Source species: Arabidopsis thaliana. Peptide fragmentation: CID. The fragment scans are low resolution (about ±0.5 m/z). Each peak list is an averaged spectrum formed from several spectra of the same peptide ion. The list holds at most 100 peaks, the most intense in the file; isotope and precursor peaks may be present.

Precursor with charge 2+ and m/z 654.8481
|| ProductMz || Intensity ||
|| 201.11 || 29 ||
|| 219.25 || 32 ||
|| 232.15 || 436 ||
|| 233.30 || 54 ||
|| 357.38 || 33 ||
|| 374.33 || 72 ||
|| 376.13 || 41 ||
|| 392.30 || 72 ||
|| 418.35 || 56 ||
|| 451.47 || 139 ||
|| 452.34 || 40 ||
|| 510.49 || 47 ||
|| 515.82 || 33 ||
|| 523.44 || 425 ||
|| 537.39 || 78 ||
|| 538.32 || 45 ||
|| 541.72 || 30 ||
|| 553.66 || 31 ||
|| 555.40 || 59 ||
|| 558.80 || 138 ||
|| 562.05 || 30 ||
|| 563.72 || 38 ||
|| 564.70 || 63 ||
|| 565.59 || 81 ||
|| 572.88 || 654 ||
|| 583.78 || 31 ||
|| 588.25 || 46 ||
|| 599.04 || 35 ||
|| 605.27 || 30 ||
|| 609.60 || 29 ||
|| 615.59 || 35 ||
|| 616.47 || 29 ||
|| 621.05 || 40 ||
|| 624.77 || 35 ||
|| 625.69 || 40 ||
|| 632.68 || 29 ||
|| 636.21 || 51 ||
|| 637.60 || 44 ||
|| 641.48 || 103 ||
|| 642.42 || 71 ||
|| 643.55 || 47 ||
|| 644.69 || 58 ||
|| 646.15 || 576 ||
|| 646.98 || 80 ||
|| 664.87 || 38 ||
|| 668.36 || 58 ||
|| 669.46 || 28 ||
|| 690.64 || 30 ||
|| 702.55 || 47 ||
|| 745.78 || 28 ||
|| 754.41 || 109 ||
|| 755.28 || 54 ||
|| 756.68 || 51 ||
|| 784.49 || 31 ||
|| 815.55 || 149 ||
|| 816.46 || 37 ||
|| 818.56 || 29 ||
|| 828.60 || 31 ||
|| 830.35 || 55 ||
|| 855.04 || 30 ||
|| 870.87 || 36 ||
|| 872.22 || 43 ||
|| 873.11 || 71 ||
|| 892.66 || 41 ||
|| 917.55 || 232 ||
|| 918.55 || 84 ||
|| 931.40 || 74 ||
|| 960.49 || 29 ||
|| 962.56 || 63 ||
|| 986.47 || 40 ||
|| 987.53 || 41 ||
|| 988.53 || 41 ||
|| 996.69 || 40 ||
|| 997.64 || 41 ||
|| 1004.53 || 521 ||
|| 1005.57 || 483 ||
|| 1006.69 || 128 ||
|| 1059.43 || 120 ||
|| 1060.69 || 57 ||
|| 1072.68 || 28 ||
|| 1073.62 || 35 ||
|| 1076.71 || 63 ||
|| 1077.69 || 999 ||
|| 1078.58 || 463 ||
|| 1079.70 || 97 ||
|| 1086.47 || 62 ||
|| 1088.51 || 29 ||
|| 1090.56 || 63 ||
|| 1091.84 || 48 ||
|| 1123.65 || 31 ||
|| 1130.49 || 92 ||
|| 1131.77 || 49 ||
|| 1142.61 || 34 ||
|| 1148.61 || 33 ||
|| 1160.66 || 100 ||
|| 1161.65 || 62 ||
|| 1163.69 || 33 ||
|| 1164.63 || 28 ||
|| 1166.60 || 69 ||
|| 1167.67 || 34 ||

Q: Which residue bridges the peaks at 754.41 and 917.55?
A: The spacing comes out at 163.14. That corresponds to tyrosine (Y), residue mass 163.06.

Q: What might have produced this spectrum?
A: [+304.2054]-SYLFFDGR
Probability correct: 98%

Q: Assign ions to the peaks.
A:
y2 232.15
y5 641.48
y6 754.41
y7 917.55
b1 392.30
b2 555.40
b3 668.36
b4 815.55
b5 962.56
b6 1077.69
b2-H2O 537.39
b6-H2O 1059.43
precursor-H2O²⁺ 646.15
b3 13C 669.46
y6 13C 755.28
b4 13C 816.46
y7 13C 918.55
b6 13C 1078.58